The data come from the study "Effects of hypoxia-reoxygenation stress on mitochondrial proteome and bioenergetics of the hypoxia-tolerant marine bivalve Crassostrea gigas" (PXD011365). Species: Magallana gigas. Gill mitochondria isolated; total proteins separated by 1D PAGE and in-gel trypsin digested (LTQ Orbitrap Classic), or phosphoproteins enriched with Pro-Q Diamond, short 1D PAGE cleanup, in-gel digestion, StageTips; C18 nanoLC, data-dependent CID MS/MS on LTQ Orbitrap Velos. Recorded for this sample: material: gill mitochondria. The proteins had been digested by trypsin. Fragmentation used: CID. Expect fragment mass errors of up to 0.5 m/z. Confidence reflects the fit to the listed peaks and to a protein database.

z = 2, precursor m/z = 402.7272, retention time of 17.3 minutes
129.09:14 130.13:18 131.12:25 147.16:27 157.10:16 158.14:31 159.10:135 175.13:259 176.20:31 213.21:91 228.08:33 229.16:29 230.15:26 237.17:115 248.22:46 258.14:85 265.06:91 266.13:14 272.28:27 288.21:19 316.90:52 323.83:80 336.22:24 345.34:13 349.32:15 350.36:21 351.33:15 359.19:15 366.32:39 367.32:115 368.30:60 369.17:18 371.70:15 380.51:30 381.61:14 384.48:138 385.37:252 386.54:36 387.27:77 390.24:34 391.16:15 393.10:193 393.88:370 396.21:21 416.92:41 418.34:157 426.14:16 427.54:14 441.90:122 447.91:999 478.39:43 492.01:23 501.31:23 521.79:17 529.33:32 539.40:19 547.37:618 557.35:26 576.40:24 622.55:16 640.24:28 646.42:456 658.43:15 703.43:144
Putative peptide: TGVEGLTK (99%)
Modifications: none
Molecular formula: C34H61N9O13
Error: +1.2 ppm
Explained intensity: 40%
Cleavages seen: 6 of 7
Precursor neutral mass: 803.440 Da
Peaks accounted for:
129.09 14 ?
130.13 18 ?
131.12 25 a2
147.16 27 y1
157.10 16 ?
158.14 31 ?
159.10 135 b2
175.13 259 ?
176.20 31 ?
213.21 91 ?
228.08 33 ?
229.16 29 ?
230.15 26 ?
237.17 115 ?
248.22 46 y2
258.14 85 b3
265.06 91 ?
266.13 14 ?
272.28 27 ?
288.21 19 ?
316.90 52 ?
323.83 80 y6++
336.22 24 ?
345.34 13 ?
349.32 15 ?
350.36 21 ?
351.33 15 ?
359.19 15 ?
366.32 39 ?
367.32 115 ?
368.30 60 ?
369.17 18 ?
371.70 15 ?
380.51 30 ?
381.61 14 ?
384.48 138 ?
385.37 252 ?
386.54 36 ?
387.27 77 b4
390.24 34 ?
391.16 15 ?
393.10 193 ?
393.88 370 precursor-H2O++
396.21 21 ?
416.92 41 ?
418.34 157 y4
426.14 16 ?
427.54 14 ?
441.90 122 ?
447.91 999 ?
478.39 43 ?
492.01 23 ?
501.31 23 ?
521.79 17 ?
529.33 32 ?
539.40 19 ?
547.37 618 y5
557.35 26 b6
576.40 24 ?
622.55 16 ?
640.24 28 ?
646.42 456 y6
658.43 15 ?
703.43 144 y7